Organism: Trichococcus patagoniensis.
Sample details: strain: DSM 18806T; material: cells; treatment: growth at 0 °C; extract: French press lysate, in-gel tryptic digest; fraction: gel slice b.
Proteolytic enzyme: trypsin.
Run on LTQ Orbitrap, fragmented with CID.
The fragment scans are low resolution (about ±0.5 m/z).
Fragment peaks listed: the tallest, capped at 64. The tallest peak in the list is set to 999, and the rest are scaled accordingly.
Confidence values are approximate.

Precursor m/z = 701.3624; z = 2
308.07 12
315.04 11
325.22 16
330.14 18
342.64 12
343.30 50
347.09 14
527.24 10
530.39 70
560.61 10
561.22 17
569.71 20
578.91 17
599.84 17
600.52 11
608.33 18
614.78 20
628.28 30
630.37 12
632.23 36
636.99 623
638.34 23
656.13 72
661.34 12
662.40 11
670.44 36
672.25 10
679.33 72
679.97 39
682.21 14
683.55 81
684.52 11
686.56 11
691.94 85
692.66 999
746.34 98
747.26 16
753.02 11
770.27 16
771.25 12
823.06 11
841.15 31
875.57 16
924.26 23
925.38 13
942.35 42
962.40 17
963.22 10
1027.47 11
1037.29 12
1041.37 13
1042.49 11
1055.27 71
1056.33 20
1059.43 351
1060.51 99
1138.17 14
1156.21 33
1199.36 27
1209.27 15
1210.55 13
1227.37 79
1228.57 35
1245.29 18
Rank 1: EGRPSENATLTAR - 99%
Chemical formula: C56H96N20O22
Monoisotopic mass: 1400.7008 Da
Mass error: +6.7 ppm
Explained intensity: 74%
Bond coverage: 9 of 12
Protein: Polyribonucleotide nucleotidyltransferase (pnp, A0A2T5IRH4)
Protein's organism: Trichococcus patagoniensis
Fragment annotation: [(632.23, "y6"), (746.34, "y7"), (1059.43, "y10"), (530.39, "y10(2+)"), (636.99, "y12(2+)"), (656.13, "b6"), (841.15, "b8"), (942.35, "b9"), (1055.27, "b10"), (1156.21, "b11"), (1227.37, "b12"), (638.34, "b6-H2O"), (924.26, "b9-H2O"), (1199.36, "a12"), (692.66, "p-H2O(2+)"), (747.26, "y7 iso1"), (925.38, "b9-H2O iso1"), (1056.33, "b10 iso1"), (1060.51, "y10 iso1")]